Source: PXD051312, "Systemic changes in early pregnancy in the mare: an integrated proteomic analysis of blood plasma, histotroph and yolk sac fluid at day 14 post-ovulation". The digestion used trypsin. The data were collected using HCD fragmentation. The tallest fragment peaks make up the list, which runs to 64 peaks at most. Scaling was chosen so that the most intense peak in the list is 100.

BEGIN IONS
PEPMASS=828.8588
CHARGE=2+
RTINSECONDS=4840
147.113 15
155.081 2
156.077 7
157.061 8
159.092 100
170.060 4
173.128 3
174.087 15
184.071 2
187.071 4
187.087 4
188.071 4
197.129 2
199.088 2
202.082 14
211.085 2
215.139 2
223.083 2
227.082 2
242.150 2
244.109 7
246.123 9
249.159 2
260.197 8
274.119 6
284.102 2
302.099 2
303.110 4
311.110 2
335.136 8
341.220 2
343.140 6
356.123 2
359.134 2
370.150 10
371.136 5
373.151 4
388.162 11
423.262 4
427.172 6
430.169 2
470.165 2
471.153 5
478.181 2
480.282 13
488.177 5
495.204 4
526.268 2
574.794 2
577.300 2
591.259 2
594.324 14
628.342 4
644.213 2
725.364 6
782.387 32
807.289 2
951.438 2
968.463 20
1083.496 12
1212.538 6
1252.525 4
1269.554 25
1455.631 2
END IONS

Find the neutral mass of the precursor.
Computed: 1655.703 Da. Method: (m/z − 1.00728) × 2.

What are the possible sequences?
NSWGEDWGMNGYIK (confidence 0.99)

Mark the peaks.
147.113: y1; 260.197: y2; 423.262: y3; 480.282: y4; 594.324: y5; 725.364: y6; 782.387: y7; 968.463: y8; 1083.496: y9; 1212.538: y10; 1269.554: y11; 1455.631: y12; 202.082: b2; 388.162: b3; 577.300: y5-NH3; 951.438: y8-NH3; 1252.525: y11-NH3; 184.071: b2-H2O; 370.150: b3-H2O; 371.136: b3-NH3; 427.172: b4-H2O; 174.087: a2; 187.071: int GE; 244.109: int WG; 246.123: int SW-CO; 274.119: int SW; 302.099: int GED; 303.110: int GMN; 335.136: int NGY; 359.134: int DWG; 373.151: int WGE; 488.177: int WGED; 159.092: imm. W